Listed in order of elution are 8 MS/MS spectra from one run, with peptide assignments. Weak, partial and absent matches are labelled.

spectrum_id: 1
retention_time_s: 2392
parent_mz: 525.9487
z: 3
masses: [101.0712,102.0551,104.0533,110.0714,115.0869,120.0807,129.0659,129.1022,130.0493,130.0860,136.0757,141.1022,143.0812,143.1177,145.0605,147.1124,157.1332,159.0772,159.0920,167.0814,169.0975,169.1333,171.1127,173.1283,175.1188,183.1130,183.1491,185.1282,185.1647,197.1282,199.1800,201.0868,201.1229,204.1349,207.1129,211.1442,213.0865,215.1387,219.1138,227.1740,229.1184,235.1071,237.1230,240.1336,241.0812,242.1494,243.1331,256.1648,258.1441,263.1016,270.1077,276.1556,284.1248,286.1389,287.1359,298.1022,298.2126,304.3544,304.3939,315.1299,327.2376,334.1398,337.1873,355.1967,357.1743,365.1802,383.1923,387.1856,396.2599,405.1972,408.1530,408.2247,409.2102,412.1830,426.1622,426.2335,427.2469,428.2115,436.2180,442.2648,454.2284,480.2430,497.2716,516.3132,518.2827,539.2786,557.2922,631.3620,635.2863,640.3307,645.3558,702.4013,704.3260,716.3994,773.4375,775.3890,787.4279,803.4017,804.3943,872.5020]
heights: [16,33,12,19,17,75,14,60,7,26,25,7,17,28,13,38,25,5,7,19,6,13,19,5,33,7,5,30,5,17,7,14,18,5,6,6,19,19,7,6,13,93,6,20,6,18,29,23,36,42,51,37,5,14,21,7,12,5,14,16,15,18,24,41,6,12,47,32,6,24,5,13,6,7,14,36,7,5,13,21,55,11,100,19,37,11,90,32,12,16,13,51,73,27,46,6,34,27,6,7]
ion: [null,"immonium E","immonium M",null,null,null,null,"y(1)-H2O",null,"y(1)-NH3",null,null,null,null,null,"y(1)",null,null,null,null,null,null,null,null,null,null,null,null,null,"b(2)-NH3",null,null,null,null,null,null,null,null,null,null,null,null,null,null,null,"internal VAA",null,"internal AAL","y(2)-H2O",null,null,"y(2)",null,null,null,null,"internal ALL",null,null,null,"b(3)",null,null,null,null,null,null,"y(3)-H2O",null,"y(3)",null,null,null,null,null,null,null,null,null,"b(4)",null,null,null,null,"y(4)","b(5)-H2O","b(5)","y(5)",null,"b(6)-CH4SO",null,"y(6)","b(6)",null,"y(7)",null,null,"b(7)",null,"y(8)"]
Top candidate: K(+14.02)AIDDM(+15.99)VAALLEEK [moderate, 75%] or KAID(+14.02)DM(+15.99)VAALLEEK [very weak, 10%]
From protein: Uncharacterized protein (PCOR1329_LOCUS51780, A0ABN9UWM6)

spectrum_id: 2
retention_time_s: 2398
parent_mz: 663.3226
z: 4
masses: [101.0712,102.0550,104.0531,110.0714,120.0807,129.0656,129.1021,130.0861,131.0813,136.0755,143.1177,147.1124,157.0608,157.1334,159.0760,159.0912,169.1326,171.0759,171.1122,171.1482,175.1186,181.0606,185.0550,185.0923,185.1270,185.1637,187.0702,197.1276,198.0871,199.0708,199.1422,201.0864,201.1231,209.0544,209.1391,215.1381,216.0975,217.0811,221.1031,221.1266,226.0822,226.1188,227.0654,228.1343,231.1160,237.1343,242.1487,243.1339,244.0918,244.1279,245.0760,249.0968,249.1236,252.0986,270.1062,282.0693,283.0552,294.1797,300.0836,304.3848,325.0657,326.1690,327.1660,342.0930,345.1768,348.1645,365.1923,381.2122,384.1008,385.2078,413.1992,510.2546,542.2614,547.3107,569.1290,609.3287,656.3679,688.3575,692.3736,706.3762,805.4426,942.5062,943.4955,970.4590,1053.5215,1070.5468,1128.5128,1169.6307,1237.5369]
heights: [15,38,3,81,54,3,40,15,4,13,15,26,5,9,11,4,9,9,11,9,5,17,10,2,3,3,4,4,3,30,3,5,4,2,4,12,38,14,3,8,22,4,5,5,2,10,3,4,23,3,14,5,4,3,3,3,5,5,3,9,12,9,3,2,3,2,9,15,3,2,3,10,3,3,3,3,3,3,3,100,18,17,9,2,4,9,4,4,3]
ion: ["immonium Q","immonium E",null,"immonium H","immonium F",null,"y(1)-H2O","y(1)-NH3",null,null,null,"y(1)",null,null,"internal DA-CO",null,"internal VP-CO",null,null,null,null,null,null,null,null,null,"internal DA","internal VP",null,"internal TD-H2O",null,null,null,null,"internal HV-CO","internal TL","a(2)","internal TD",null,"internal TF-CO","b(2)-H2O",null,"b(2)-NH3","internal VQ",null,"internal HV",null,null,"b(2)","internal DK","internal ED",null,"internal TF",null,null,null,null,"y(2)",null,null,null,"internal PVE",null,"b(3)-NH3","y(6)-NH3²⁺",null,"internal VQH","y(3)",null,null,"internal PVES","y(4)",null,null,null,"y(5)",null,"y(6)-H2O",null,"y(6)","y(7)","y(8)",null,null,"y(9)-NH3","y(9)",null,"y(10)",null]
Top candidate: NEDEDATDKTFTLVQHVPVESFK isolated at M+1 [very strong, 98%]
Formula: C116H177N29O42; From protein: 60S ribosomal protein L31 (PCOR1329_LOCUS15162, A0ABN9R0B8); Residues the ladder does not order: N1-E2, D3-L13

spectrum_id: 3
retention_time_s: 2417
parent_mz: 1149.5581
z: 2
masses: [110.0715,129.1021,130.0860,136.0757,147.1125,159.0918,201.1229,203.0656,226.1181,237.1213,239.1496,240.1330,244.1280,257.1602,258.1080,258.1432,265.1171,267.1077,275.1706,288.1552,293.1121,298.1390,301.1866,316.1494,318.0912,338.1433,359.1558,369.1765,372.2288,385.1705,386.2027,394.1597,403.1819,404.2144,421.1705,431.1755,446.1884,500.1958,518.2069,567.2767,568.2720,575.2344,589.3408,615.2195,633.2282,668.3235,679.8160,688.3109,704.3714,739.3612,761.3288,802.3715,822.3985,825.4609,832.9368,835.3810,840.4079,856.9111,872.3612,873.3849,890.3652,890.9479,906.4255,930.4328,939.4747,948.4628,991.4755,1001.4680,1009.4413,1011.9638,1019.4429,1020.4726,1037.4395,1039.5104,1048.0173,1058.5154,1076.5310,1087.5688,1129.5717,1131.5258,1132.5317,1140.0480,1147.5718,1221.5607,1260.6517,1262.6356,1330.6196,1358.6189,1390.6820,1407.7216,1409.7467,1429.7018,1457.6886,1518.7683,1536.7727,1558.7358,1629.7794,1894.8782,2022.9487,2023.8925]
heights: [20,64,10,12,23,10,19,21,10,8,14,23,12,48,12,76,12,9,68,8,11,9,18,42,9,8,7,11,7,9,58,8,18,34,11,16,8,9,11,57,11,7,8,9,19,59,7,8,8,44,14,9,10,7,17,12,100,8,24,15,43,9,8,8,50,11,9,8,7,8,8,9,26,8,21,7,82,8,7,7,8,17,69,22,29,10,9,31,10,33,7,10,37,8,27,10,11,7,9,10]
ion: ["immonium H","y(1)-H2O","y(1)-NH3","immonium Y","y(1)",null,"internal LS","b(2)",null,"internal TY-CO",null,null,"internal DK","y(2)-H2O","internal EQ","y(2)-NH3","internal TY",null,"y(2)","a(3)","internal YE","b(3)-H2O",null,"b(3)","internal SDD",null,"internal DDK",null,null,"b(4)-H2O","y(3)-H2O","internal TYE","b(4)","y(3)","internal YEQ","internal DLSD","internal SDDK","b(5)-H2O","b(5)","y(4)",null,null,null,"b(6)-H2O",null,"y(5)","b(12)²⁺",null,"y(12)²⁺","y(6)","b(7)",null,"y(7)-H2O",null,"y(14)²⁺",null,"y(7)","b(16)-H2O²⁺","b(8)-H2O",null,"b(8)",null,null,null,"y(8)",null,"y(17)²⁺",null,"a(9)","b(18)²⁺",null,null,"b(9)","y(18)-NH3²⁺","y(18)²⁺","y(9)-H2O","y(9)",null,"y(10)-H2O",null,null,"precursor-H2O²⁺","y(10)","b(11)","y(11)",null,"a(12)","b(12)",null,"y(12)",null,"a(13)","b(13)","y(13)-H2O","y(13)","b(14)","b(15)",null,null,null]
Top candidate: SDLSDDKEFLAHVTATYEQK isolated at M+1 [very strong, 99%]
Formula: C100H153N25O37; From protein: Uncharacterized protein (PCOR1329_LOCUS79799, A0ABN9XY90); Residues the ladder does not order: S1-D2

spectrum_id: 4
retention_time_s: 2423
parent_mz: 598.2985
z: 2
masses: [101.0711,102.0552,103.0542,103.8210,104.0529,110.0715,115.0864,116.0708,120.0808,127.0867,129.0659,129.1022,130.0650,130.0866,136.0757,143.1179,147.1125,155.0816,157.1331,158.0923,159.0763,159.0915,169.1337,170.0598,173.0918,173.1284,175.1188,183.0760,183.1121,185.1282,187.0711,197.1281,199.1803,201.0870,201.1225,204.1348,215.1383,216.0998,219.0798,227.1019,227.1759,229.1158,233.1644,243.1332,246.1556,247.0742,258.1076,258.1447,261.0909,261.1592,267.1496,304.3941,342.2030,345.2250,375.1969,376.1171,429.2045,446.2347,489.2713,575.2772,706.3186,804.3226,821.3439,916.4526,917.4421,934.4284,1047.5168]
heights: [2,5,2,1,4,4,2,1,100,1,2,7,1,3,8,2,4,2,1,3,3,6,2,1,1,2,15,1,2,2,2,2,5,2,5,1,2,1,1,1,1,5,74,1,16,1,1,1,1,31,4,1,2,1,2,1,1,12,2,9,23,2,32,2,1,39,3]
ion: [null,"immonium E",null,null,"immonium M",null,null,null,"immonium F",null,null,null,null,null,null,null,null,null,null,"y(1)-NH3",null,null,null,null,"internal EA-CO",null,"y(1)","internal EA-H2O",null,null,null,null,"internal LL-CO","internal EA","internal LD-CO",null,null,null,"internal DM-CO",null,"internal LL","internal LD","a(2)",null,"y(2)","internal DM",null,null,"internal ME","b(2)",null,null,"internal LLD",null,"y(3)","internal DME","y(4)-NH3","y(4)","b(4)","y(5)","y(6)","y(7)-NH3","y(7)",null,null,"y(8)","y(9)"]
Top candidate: FLLDMEAEAR isolated at M+1 [very strong, 99%]
Formula: C52H83N13O17S; Residues the ladder does not order: none

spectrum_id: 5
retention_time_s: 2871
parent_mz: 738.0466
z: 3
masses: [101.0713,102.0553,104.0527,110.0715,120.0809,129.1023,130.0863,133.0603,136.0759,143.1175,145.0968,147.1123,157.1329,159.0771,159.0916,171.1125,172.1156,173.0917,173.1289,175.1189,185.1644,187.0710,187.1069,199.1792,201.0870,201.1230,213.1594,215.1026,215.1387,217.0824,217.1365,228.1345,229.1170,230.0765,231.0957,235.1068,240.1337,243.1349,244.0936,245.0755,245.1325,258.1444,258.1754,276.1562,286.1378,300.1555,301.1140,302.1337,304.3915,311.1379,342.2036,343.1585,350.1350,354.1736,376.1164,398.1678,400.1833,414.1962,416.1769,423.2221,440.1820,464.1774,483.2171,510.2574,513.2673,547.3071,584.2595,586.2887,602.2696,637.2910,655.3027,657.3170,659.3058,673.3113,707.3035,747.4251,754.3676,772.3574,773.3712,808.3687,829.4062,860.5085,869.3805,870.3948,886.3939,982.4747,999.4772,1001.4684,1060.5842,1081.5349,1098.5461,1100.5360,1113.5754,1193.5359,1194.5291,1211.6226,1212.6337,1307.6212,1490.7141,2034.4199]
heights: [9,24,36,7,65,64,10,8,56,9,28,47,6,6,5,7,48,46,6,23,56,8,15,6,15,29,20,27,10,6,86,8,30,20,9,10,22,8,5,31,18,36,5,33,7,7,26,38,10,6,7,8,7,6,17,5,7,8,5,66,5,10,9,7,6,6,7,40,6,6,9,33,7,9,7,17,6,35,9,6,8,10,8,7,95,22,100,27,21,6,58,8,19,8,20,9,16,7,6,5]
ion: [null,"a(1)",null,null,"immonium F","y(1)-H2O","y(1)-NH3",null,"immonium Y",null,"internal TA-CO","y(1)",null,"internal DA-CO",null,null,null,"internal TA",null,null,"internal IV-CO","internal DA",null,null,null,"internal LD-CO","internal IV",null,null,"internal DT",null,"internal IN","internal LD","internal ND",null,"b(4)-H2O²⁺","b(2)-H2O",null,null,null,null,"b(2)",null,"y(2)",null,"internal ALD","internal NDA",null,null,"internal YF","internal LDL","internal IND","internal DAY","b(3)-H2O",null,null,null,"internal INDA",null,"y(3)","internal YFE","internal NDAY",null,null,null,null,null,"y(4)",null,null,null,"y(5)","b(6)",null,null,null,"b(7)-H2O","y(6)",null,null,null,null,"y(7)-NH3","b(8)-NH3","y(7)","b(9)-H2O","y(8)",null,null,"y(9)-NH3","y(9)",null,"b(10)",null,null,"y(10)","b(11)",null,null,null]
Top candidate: EKNDTALDLIVINDAYFEK isolated at M+1 [very strong, 99%]
Formula: C99H155N23O34; From protein: Pru domain-containing protein (PCOR1329_LOCUS704, A0ABN9PC97); Residues the ladder does not order: E1-K2, N3-A6, L7-L9

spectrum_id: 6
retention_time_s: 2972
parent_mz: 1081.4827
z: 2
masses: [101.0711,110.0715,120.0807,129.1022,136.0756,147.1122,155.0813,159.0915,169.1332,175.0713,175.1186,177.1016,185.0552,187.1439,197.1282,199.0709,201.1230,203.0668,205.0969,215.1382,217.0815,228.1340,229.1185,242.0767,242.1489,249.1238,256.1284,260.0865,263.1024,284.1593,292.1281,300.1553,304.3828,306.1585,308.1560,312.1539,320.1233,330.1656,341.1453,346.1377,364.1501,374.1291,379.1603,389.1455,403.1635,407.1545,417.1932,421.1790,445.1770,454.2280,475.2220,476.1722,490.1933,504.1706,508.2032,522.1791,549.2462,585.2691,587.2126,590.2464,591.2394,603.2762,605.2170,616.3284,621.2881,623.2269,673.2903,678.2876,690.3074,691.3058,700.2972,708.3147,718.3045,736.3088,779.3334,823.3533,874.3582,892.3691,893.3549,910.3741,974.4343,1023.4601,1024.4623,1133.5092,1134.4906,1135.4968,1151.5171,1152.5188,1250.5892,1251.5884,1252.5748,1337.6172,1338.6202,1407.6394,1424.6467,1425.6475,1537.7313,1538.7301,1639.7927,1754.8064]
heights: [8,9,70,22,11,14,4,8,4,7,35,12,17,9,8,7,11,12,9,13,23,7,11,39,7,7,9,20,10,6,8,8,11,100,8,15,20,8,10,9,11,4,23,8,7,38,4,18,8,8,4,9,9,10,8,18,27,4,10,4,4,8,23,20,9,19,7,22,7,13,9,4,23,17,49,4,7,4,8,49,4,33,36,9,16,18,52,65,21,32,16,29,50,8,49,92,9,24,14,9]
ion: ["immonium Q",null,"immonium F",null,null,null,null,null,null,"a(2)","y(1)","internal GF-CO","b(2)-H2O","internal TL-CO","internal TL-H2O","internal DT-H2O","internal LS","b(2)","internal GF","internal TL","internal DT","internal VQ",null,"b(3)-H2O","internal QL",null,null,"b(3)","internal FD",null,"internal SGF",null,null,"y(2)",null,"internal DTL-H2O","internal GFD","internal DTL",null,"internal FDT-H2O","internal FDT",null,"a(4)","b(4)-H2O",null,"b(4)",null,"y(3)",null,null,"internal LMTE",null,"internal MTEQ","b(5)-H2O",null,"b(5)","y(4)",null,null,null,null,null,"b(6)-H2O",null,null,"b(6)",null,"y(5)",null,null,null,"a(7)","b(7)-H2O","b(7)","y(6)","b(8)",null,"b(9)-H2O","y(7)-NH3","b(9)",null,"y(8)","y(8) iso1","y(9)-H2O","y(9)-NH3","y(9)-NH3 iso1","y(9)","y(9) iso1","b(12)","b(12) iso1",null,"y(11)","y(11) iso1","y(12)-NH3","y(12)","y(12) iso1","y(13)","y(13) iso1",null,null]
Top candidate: DSGFDTLSSVQLMTEQDMR isolated at M+2 [very strong, 99%]
Formula: C88H142N24O35S2; From protein: Thioredoxin domain-containing protein (PCOR1329_LOCUS60672, A0ABN9VS78); Residues the ladder does not order: D1-S2

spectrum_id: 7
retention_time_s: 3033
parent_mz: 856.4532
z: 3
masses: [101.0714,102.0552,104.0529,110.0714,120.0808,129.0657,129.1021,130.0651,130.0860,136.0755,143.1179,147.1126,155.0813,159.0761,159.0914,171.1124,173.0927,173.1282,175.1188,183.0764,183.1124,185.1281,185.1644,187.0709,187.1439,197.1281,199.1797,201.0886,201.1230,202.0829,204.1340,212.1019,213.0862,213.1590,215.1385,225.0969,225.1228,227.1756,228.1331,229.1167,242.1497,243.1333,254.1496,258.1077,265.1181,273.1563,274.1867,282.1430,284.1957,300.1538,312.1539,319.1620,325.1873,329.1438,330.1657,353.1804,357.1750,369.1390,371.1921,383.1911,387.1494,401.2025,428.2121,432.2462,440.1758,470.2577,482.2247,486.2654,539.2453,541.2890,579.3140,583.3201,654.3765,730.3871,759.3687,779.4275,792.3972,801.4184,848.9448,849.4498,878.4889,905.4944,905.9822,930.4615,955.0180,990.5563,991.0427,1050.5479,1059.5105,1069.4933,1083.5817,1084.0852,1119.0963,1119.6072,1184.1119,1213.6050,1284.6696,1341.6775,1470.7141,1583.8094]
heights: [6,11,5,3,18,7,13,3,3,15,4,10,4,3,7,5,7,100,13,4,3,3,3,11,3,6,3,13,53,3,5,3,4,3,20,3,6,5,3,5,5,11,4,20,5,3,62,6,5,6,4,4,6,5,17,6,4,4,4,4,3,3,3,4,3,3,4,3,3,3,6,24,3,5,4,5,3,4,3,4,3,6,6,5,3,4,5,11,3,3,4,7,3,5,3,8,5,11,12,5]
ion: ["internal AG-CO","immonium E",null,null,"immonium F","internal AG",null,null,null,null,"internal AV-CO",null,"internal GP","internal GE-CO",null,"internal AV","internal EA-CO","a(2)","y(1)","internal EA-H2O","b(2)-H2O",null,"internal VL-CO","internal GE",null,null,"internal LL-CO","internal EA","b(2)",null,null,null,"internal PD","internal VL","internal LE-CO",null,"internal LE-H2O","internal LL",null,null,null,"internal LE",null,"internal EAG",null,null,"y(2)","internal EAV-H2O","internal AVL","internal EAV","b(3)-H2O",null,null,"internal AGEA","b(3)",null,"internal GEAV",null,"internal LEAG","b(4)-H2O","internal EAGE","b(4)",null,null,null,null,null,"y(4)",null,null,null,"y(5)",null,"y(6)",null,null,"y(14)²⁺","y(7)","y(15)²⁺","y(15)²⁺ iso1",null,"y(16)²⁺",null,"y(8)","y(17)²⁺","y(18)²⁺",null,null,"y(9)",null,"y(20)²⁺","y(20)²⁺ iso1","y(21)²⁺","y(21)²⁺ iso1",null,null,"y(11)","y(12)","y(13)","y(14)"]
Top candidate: SLEAGEAVLLLEGPKEEAFPPDVR isolated at M+1 [very strong, 99%]
Formula: C115H184N28O38; From protein: EF-hand domain-containing protein (PCOR1329_LOCUS14376, A0ABN9QUT7); Residues the ladder does not order: S1-L2, G5-E6, P14-K15, P21-D22

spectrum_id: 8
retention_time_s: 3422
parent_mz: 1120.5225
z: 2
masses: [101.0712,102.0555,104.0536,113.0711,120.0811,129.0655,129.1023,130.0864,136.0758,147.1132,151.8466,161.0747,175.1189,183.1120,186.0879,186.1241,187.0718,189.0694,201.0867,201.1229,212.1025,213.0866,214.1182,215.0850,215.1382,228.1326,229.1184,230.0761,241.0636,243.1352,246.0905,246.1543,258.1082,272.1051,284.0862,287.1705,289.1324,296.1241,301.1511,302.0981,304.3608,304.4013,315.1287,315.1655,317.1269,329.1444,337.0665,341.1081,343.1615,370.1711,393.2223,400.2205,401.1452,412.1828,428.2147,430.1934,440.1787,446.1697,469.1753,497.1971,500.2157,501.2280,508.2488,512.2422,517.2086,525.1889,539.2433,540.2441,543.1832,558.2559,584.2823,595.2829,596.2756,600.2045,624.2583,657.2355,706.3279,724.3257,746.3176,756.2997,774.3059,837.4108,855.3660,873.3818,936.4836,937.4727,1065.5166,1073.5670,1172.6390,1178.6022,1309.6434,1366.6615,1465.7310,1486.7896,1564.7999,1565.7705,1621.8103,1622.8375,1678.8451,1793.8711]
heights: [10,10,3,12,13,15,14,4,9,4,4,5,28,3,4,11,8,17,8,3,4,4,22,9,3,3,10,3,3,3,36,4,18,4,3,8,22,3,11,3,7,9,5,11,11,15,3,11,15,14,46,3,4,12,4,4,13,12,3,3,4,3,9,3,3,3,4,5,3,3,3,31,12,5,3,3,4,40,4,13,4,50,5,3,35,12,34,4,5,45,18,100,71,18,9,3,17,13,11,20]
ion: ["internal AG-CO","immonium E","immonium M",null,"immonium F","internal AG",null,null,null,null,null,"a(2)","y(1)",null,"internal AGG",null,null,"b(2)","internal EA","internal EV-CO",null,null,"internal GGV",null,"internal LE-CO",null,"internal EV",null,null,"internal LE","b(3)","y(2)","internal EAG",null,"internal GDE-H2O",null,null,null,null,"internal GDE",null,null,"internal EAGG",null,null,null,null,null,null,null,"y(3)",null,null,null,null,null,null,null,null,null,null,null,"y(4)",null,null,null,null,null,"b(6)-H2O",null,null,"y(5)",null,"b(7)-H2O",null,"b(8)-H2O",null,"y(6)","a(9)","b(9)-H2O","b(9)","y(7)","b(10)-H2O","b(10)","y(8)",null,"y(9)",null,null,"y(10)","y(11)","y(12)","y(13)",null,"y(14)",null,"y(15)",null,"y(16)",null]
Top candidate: GMGDEAGGVVGMLEVIESDFAR isolated at M+1 [very strong, 99%]
Formula: C94H151N25O34S2; Residues the ladder does not order: G1-M2, D4-A6

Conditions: The specimen is from Prorocentrum donghaiense. Recorded for this sample: material: cells (field phytoplankton); setting: coastal sea, dinoflagellate bloom area; extract: tryptic peptides, high-pH reversed-phase fraction. Proteins were digested with trypsin. Precursors were fragmented using HCD; instrument: Q Exactive HF.